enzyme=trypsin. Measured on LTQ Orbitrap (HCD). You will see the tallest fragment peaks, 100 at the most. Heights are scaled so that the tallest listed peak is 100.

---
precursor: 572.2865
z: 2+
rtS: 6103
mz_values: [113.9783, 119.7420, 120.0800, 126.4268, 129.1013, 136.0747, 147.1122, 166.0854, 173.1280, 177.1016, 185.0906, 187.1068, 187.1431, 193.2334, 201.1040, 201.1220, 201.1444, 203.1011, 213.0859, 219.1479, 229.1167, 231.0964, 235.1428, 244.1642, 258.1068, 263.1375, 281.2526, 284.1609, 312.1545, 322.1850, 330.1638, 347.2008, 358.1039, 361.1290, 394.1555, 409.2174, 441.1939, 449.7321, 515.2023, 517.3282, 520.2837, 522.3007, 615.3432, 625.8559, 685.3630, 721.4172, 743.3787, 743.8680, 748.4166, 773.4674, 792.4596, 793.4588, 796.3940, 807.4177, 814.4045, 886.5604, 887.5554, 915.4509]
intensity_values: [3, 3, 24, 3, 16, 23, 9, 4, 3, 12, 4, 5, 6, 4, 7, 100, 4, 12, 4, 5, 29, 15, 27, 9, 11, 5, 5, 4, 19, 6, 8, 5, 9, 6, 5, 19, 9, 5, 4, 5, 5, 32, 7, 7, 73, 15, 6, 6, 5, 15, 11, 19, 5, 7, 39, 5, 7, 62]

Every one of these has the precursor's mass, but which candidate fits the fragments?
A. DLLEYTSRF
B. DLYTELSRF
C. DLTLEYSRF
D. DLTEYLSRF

D fits best.

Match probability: 0.99
Assigned peaks: Imm-F = 120.08, Imm-Y = 136.07, y1 = 166.09, a2 = 201.12, int(TE-CO) = 203.10, int(TE-H2O) = 213.09, b2 = 229.12, int(TE) = 231.10, b3-H2O = 312.15, y2 = 322.19, b3 = 330.16, int(TEY) = 394.16, y3 = 409.22, b4-H2O = 441.19, int(YLSR) = 520.28, y4 = 522.30, y5 = 685.36, y6-H2O = 796.39, y6 = 814.40, y7 = 915.45